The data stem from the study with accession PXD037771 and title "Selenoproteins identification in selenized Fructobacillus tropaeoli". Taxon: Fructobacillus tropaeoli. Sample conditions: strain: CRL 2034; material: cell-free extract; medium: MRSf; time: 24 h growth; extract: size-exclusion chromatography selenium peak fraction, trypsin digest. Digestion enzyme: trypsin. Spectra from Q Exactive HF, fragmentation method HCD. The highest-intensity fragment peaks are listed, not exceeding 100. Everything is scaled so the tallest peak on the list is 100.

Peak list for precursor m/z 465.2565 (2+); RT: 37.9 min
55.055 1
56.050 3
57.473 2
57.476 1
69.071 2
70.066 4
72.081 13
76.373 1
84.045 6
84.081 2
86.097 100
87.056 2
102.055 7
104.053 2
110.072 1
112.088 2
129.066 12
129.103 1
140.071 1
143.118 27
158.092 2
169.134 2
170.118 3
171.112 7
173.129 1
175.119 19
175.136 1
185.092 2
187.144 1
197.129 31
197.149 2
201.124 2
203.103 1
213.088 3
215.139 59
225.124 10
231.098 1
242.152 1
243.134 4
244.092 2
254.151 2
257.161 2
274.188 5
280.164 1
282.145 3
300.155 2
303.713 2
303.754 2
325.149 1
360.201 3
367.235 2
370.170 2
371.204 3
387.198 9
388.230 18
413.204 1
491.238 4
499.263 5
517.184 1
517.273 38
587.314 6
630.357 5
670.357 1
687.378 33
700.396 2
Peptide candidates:
#1 EIGLENVR (prob. 99%)
Chemical formula: C39H68N12O14; Calculated monoisotopic mass: 928.4978 Da; Precursor error: +0.7 ppm; Intensity explained: 75%; Bond coverage: 6 of 7; Protein match: Peptidase T (pepT, A0ABN9YQ02); Species: Fructobacillus tropaeoli; Order not shown by the fragments: E1-I2
Fragment ions: 72.081 [immonium V]; 84.045 [immonium E-H2O]; 86.097 [immonium L/I]; 87.056 [immonium N]; 102.055 [a1]; 112.088 [immonium R-NH3]; 143.118 [int(IG-CO)]; 158.092 [y1-NH3]; 171.112 [int(IG)]; 175.119 [y1]; 215.139 [a2]; 225.124 [b2-H2O]; 243.134 [b2]; 244.092 [int(EN)]; 257.161 [y2-NH3]; 274.188 [y2]; 282.145 [b3-H2O]; 300.155 [b3]; 371.204 [y3-NH3]; 388.230 [y3]; 499.263 [y4-H2O]; 517.273 [y4]; 630.357 [y5]; 670.357 [y6-NH3]; 687.378 [y6]